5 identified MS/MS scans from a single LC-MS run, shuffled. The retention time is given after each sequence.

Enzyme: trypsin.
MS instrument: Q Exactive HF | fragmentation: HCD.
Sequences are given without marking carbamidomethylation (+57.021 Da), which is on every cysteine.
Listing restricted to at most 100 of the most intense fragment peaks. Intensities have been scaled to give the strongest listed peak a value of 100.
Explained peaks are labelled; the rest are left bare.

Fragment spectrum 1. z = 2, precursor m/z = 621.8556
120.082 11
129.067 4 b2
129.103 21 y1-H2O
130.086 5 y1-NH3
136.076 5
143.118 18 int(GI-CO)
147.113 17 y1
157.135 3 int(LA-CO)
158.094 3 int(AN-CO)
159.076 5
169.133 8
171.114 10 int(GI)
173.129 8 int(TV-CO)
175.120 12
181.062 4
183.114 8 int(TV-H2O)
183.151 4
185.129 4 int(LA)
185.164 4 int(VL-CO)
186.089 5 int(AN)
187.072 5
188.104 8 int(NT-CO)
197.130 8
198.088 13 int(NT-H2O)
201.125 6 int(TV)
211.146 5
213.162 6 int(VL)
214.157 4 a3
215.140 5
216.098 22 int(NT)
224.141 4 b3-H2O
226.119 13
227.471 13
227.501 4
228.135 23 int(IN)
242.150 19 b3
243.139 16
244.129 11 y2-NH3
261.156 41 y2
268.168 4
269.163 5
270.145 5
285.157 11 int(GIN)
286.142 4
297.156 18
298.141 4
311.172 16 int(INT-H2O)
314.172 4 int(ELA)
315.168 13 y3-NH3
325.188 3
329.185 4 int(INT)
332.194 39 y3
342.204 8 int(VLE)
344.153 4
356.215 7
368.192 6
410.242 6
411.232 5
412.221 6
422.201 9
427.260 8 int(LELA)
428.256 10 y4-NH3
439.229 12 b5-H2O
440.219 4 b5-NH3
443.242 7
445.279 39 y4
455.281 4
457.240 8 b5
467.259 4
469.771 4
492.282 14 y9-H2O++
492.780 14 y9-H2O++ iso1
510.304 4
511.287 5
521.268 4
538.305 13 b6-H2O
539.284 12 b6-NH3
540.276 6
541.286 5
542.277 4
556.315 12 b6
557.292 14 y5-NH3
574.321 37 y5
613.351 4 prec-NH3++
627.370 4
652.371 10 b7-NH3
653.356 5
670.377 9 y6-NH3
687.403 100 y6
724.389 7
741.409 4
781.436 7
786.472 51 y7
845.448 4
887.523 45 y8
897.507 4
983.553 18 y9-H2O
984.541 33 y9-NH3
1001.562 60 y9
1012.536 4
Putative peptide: AGINTVLELANK
Conf.: 0.99
tR = 23.9 min

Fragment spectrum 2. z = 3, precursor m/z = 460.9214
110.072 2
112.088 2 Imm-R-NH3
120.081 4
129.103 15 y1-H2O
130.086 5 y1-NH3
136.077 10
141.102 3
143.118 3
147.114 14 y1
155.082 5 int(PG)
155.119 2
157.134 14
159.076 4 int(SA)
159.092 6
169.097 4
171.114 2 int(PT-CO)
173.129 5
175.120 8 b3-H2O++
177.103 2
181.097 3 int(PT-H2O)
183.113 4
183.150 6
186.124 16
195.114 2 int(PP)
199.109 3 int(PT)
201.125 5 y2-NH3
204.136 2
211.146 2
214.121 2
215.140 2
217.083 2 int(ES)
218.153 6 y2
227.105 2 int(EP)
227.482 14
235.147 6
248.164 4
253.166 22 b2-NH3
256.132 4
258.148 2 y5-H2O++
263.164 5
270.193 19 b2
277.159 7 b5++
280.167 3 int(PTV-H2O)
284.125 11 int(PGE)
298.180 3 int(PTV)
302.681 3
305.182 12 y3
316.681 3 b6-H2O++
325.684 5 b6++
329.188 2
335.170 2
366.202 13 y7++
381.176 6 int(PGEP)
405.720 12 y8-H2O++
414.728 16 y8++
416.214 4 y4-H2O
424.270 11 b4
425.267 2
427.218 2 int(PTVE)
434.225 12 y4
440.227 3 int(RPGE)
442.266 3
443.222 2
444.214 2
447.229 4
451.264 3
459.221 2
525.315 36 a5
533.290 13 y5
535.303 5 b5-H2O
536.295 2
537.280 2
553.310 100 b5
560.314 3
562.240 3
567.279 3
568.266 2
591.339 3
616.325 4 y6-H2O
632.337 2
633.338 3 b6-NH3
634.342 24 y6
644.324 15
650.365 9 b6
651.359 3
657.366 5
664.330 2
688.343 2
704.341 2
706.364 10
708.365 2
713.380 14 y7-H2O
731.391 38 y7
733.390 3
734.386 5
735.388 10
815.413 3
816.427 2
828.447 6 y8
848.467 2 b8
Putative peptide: LRPGEPPTVESAK
Conf.: 0.99
tR = 12.8 min

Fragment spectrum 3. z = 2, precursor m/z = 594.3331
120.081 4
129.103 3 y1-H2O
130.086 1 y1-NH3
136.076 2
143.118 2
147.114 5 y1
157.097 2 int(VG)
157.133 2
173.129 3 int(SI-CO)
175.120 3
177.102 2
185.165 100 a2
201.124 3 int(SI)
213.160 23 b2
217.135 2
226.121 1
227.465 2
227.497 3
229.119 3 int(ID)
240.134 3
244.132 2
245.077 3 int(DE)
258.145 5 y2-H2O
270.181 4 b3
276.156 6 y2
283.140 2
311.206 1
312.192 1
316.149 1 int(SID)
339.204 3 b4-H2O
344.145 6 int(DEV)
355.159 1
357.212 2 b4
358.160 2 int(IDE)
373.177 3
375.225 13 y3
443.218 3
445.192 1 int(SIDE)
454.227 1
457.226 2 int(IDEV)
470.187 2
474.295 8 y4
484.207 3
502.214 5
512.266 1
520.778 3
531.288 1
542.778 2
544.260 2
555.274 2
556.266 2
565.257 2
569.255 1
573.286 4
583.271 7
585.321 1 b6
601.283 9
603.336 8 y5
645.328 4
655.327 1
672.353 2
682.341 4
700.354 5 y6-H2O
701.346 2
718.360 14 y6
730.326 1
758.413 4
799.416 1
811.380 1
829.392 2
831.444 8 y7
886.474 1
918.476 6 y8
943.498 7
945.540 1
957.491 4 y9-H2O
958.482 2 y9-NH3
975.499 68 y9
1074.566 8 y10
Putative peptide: LVGSIDEVVEK
Conf.: 0.99
tR = 19.8 min

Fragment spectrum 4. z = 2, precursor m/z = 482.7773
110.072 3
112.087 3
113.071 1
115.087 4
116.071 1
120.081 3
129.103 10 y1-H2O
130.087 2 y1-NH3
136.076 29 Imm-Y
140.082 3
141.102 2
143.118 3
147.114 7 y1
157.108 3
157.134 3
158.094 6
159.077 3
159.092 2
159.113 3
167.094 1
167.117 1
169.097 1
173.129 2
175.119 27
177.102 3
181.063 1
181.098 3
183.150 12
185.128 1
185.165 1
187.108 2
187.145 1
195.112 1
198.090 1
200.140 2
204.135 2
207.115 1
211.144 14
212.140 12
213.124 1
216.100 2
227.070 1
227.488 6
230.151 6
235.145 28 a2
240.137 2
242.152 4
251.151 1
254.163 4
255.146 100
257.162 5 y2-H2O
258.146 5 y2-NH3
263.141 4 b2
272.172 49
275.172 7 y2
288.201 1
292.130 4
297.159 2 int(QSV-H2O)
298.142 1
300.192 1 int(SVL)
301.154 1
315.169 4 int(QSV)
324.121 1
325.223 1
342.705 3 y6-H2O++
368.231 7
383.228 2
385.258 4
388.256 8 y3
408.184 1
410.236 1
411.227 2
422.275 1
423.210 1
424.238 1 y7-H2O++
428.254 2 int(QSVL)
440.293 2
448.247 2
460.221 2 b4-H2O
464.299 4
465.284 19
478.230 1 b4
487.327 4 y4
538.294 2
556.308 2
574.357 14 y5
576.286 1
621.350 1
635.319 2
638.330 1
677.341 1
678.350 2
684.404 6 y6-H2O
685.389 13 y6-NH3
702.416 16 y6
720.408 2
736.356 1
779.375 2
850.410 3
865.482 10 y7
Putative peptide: VYQSVLQK
Conf.: 0.99
tR = 14.4 min

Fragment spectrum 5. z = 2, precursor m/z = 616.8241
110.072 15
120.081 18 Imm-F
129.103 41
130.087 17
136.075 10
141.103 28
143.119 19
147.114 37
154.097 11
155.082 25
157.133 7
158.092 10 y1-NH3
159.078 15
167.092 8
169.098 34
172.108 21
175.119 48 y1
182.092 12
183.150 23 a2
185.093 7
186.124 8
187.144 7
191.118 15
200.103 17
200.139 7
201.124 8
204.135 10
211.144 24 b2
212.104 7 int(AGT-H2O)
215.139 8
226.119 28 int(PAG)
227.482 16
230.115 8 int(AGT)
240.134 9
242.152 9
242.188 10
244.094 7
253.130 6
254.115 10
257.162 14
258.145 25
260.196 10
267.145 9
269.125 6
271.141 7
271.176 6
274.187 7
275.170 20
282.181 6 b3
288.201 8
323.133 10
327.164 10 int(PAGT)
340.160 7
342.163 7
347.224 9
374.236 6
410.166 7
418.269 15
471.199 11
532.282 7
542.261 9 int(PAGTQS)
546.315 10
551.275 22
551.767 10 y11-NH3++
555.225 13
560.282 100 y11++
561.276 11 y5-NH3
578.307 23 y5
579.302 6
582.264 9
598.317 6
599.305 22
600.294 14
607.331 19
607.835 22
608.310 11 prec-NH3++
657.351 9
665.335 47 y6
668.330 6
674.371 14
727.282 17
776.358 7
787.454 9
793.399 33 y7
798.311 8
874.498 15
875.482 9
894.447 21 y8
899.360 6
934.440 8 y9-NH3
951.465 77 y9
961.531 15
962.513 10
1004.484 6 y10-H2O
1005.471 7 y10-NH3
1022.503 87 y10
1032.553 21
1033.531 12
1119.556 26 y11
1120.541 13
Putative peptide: IPAGTQSGAQFR
Conf.: 0.99
Apparently also in the isolation window: QAASSLQQASLK (2+), giving y1 147.114, b2 200.103, y2 260.196, b3 271.141, y4 418.269, y8 874.498, y9 961.531
tR = 13.9 min